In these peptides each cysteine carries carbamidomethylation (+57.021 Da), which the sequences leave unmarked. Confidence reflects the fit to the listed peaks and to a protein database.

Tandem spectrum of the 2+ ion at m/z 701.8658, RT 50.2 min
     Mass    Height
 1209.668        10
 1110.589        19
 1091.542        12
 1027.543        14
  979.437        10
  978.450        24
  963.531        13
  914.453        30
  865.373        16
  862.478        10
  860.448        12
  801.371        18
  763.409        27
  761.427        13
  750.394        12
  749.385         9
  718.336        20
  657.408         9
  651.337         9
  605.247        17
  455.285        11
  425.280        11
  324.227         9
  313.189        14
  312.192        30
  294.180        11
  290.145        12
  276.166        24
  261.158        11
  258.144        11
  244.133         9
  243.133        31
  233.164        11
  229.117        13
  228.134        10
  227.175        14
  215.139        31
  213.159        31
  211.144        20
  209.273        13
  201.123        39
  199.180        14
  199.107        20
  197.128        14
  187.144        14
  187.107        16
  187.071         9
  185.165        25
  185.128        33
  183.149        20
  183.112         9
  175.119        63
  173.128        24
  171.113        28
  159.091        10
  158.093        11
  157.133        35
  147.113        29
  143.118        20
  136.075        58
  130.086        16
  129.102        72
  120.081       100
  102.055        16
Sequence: TPLLLM[+15.9949]LGQ[+0.9840]EDR
Certainty: highly likely
Mods: oxidation on M6 and deamidation on Q9
Intensity explained: 28%
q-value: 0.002
Annotation: y1 = 175.119, y8-64 = 914.453, b3 = 312.192, a2 = 171.113, y8 = 978.450, b2 = 199.107, y6 = 718.336, y7-64 = 801.371, y5 = 605.247, imm(E) = 102.055, y7 = 865.373, y9-64 = 1027.543, y9 = 1091.542, y2 = 290.145, b3-18 = 294.180, b4 = 425.280, y1-17 = 158.093, y11^2 = 651.337, int PLL = 324.227

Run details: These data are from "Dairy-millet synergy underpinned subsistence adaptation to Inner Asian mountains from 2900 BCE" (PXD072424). Sample conditions: organism: Homo sapiens; material: dental calculus; extract: EDTA demineralization, FASP tryptic digest. The digestion used trypsin. Measurements were performed with Q Exactive HF as the instrument.